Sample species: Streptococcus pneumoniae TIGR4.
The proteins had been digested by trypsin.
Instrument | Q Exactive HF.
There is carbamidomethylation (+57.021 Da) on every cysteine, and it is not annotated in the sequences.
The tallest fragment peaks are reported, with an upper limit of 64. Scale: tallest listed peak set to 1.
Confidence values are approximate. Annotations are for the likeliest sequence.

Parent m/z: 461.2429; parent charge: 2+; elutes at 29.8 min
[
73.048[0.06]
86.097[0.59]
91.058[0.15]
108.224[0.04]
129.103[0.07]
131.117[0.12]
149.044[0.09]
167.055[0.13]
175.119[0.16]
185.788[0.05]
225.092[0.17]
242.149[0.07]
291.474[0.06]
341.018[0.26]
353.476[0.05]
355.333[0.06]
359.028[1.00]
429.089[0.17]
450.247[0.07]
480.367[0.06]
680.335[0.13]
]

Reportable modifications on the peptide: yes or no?
The answer is no.

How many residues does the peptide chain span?
The peptide has 7 residues.

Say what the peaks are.
86.097 imm. L/I
175.119 y1
242.149 b2
450.247 y3
680.335 y5

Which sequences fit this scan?
1) IQTEFQR 0.90

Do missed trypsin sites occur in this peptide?
It has none.

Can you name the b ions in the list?
b2.

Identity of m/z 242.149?
At m/z 242.149: b2, corresponding to the first 2 residues (IQ), charge 1+.

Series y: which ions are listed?
y1, y3 and y5.